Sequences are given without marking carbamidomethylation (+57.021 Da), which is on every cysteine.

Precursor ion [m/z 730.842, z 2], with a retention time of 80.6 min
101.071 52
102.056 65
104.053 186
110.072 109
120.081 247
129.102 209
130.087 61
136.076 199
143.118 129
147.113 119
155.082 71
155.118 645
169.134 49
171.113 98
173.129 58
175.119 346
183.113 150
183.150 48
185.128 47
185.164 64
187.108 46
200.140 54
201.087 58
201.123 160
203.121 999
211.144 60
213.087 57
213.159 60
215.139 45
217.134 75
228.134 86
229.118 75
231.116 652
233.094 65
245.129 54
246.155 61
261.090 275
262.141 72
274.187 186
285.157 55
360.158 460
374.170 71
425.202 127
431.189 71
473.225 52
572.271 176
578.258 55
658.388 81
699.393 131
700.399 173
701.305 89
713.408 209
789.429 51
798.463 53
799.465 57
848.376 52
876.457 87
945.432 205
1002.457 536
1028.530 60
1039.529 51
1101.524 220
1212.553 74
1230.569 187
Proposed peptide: VMEVGPFEFYDK (confidence 99%)
Elemental formula: C69H97N13O20S
Share of listed intensity explained: 62%
Bond coverage: 10 of 11
Source protein: 2,3,4,5-tetrahydropyridine-2-carboxylate N-succinyltransferase (MXAN_6779, Q1CXH7)
Protein positions: 79-90
Neutral mass: 1459.669 Da
Stretches of unproven order: V1-M2
Ions assigned: E immonium (102.06) | M immonium (104.05) | F immonium (120.08) | y1-H2O (129.10) | y1-NH3 (130.09) | Y immonium (136.08) | y1 (147.11) | int GP (155.08) | int EV-CO (201.12) | a2 (203.12) | int PF-CO (217.13) | int EV (229.12) | b2 (231.12) | int ME-CO (233.09) | int PF (245.13) | int ME (261.09) | y2 (262.14) | b3 (360.16) | int PFE (374.17) | y3 (425.20) | int GPFE (431.19) | y7(2+) (473.23) | y4 (572.27) | y5 (701.31) | y6 (848.38) | y7 (945.43) | y8 (1002.46) | y9 (1101.52) | y10-H2O (1212.55) | y10 (1230.57)

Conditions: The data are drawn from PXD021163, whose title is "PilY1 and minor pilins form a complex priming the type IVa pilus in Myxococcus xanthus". Species sampled: Myxococcus xanthus DK 1622. The peptides come from proteins digested with trypsin. Acquisition was done on Q Exactive.